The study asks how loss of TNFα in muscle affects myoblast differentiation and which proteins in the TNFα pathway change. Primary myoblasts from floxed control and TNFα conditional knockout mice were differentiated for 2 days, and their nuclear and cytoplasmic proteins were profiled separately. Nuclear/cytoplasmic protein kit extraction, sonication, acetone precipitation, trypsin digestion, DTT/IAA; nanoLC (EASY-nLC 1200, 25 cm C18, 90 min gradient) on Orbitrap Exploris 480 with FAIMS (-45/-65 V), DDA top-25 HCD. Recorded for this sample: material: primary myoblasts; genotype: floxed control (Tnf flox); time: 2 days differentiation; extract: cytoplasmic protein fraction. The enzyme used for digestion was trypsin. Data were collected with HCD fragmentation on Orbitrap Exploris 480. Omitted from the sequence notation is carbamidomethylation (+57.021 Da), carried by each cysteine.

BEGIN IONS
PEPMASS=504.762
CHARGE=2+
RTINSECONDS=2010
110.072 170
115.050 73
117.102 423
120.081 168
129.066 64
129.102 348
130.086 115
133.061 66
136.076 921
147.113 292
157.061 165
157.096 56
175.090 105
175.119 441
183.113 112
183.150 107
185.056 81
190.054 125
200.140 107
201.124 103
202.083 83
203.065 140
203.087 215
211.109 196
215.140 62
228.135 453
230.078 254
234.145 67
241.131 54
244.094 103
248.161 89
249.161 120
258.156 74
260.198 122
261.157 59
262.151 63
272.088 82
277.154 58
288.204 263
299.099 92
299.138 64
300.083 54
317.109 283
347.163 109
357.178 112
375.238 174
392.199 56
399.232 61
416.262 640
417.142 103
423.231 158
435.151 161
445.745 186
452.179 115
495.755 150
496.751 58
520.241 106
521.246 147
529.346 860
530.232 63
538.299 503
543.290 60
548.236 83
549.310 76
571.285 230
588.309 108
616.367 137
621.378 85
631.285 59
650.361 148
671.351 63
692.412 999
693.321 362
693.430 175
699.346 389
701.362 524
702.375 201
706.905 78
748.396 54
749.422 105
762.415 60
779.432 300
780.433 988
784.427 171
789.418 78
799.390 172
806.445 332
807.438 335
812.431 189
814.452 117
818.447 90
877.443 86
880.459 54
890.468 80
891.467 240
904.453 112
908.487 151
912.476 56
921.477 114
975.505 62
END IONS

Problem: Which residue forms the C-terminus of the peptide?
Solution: R, arginine.

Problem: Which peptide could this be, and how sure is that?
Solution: SNDYIQIR - 0.99

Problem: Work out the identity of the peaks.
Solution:
136.076: immonium Y
175.119: y1
185.056: b2-NH3
202.083: b2
288.204: y2
299.099: b3-H2O
300.083: b3-NH3
317.109: b3
399.232: y3-NH3
416.262: y3
495.755: p-H2O++
520.241: int. DYIQ
529.346: y4
692.412: y5
807.438: y6
904.453: y7-NH3
921.477: y7
Apparently also in the isolation window: TRPSEQLYYLSR, charge 3, m/z 504.93; its peaks: b2 258.156, y2 262.151, y3 375.238, y4 538.299, b5 571.285, b6 699.346, y5 701.362, b7 812.431, y6 814.452